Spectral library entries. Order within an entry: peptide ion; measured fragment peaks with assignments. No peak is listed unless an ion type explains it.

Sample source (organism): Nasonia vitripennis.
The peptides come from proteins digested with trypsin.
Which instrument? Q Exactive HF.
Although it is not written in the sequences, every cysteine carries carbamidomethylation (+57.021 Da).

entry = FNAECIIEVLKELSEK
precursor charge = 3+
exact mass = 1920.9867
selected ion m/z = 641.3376
Ion m/z,height %,Annotation
133.0428,19,C(cam) immonium
147.1129,36,y_1
158.0919,11,internal-NA-CO
173.0913,5,y_3-H2O^2+
173.1281,13,internal-LS-CO
183.1118,5,internal-LS-H2O
185.1646,40,internal-VL-CO
186.0874,16,internal-NA
199.1797,22,internal-II-CO
201.0866,10,internal-AE
201.1227,23,internal-LS
213.1593,18,internal-VL
215.1381,12,internal-IE-CO
227.1749,11,internal-II
229.1182,6,internal-EV
234.1228,17,a_2
243.1332,13,internal-IE
245.0920,43,b_2-NH3
246.1271,35,internal-CI-CO
258.1444,13,y_2-H2O
262.0861,5,internal-EC-CO
262.1180,100,b_2
274.1220,27,internal-CI
276.1546,6,y_2
290.0792,16,internal-EC
316.1271,12,b_3-NH3
333.1555,25,b_3
342.2005,6,internal-IEV
361.1157,43,internal-AEC
363.1883,22,y_3
387.2054,12,internal-CII
445.1714,15,b_4-NH3
474.1979,13,internal-AECI
476.2678,16,y_4
516.2484,17,internal-ECII
537.8026,13,y_9^2+
594.3500,25,y_10^2+
605.3113,25,y_5
650.8894,18,y_11^2+
730.9050,83,y_12^2+
733.4120,47,y_6
786.4097,19,y_13-H2O^2+
795.4263,39,y_13^2+
830.9438,70,y_14^2+
846.4938,49,y_7
879.4449,17,b_15-H2O^2+
887.9622,28,y_15^2+
945.5585,49,y_8
1056.5870,12,y_9-H2O
1074.6034,94,y_9
1187.6902,88,y_10
1300.7838,18,y_11
1460.7904,12,y_12
$$$$
Estimated confidence: near certain

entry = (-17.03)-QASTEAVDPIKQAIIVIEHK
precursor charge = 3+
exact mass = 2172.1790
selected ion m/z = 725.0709
Ion m/z,height %,Annotation
284.1717,48,y_2
353.1451,73,b_4-H2O
371.1573,27,b_4
413.2156,16,y_3
482.1898,41,b_5-H2O
500.1980,34,b_5
526.2947,59,y_4
571.2374,48,b_6
625.3755,77,y_5
661.8296,29,b_13^2+
670.3061,29,b_7
694.9324,85,y_12^2+
738.4568,100,y_6
752.4479,64,y_13^2+
801.9835,33,y_14^2+
837.5049,84,y_15^2+
902.0181,43,y_16^2+
922.5652,46,y_8
1322.6575,47,b_13
$$$$
Estimated confidence: very likely

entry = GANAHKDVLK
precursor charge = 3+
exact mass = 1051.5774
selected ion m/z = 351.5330
Ion m/z,height %,Annotation
84.0814,63,K-NH3 immonium
86.0970,17,L/I immonium
87.0559,9,N immonium
101.0714,100,a_2
110.0716,20,H immonium
129.0660,38,b_2
129.1023,91,y_1-H2O
130.0864,35,y_1-NH3
147.1129,45,y_1
158.0921,12,internal-AN-CO
186.0869,9,internal-AN
209.1020,4,internal-AH
260.1960,10,y_2
266.1610,4,internal-HK
323.1448,4,internal-NAH
332.5257,9,y_9^3+
359.2635,10,y_3
370.2249,19,y_6^2+
405.7453,25,y_7^2+
453.7457,13,b_9^2+
454.2526,30,y_8-NH3^2+
462.7660,36,y_8^2+
474.2974,7,y_4
480.2547,3,internal-HKDV
498.2823,8,y_9^2+
602.3837,13,y_5
739.4436,13,y_6
$$$$
Estimated confidence: near certain

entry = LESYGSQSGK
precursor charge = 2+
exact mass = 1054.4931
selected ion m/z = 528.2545
Ion m/z,height %,Annotation
84.0812,12,K-NH3 immonium
86.0968,95,L/I immonium
102.0553,10,E immonium
129.1021,24,y_1-H2O
130.0860,8,y_1-NH3
136.0757,14,Y immonium
147.1125,15,y_1
204.1332,5,y_2
215.1386,100,a_2
223.1069,11,internal-SY-CO
243.1335,63,b_2
251.1015,2,internal-SY
291.1660,15,y_3
312.1541,5,b_3-H2O
330.1643,8,b_3
363.6763,1,y_7^2+
398.1839,2,y_8-H2O^2+
419.2228,4,y_4
506.2579,8,y_5
563.2771,42,y_6
726.3408,20,y_7
795.3615,6,y_8-H2O
796.3503,2,y_8-NH3
813.3723,91,y_8
924.3942,5,y_9-H2O
942.4170,16,y_9
$$$$
Estimated confidence: near certain